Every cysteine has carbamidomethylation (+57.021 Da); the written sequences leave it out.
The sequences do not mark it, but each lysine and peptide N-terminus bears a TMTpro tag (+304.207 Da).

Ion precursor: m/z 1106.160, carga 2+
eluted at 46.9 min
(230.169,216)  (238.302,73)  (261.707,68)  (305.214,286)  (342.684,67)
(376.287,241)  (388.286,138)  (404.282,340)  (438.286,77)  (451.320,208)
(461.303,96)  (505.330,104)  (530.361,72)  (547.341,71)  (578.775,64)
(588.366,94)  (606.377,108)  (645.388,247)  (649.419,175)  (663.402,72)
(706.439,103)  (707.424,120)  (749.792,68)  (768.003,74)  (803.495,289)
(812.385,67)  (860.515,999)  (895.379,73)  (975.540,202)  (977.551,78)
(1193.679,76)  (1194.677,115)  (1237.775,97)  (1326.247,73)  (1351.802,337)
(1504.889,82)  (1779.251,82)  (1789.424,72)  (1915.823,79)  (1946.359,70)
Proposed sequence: VTTTPKN(+0.98)GPGPTK
Posterior probability: 0.99
Modifications: deamidation on N7
Elemental formula: C80[13C]21H170N18[15N]6O29
Calculated mass: 2210.3092 Da
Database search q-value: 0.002
Source protein: Fibronectin (FN1, P02751)
Protein's organism: Homo sapiens
Observed mass: 2210.305 Da
Interpreted peaks:
- y6, 860.515
- b1, 404.282
- b7, 1351.802
- y5, 803.495
- tag ion, 305.214
- int. PKN(+0.98), 645.388
- a1, 376.287
- y1, 451.320
- y7, 975.540
- y3, 649.419
- b4, 707.424
- b3, 606.377
- b2, 505.330
- y4, 706.439
- b3-H2O, 588.366
- y9, 1504.889
- int. PK, 530.361

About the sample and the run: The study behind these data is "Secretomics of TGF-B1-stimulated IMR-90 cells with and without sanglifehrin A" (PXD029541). The sample was obtained from Homo sapiens. Conditions of this sample: strain: IMR-90; material: lung fibroblast culture supernatant (secretome); method: TMT multiplexed, Orbitrap Fusion Lumos; extract: tryptic peptides. Enzyme used for proteolysis: trypsin.